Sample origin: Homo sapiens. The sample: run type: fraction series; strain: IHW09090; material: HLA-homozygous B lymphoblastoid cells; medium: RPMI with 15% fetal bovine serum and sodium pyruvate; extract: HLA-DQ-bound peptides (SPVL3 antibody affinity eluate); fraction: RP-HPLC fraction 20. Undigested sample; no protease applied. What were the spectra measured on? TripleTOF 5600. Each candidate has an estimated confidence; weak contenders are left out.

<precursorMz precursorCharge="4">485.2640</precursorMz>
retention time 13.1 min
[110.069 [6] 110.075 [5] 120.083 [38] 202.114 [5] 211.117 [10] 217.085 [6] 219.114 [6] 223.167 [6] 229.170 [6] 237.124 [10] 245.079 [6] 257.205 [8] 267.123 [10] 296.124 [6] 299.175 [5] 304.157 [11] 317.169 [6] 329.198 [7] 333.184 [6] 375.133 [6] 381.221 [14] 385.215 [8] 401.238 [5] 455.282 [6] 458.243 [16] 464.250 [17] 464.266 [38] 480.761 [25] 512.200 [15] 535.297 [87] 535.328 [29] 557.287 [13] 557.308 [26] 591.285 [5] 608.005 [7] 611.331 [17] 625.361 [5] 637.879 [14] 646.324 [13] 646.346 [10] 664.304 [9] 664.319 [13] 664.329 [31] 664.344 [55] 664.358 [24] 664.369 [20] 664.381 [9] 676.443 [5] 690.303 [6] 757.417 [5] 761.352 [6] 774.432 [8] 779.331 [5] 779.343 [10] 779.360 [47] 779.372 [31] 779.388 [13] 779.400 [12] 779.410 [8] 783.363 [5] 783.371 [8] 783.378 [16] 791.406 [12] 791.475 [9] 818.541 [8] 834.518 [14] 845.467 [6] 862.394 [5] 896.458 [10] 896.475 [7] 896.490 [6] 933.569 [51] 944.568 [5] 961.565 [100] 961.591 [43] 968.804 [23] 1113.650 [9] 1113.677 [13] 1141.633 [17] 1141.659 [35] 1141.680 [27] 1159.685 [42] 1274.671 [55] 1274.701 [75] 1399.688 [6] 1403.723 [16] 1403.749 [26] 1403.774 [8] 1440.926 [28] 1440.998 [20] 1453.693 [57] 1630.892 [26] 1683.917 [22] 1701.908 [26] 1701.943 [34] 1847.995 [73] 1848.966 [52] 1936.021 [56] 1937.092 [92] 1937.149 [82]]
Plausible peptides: {"DLRHLRAVPTDEARAFA": "confident"}
PTMs: none
Molecular formula: C84H136N28O25
Theoretical neutral mass: 1937.0231 Da
Error: +1.9 ppm
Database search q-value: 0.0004
Observed mass: 1937.027 Da
Ion assignments:
961.57	b8+
535.30	y5+
1274.70	b11+
664.34	y6+
1848.97	b16+
1159.69	b10+
464.27	y4+
120.08	immonium F
1141.66	b10-H2O+
779.37	y7+
1403.75	b12+
1701.91	b15+
1630.89	b14+
480.76	precursor-H2O++++
1683.92	b15-H2O+
646.32	y6-H2O+
237.12	y2+
791.48	b6+
774.43	b6-NH3+
385.22	b3+
110.07	immonium H
845.47	b7-NH3+
761.35	y7-H2O+
219.11	y2-H2O+
862.39	y8-H2O+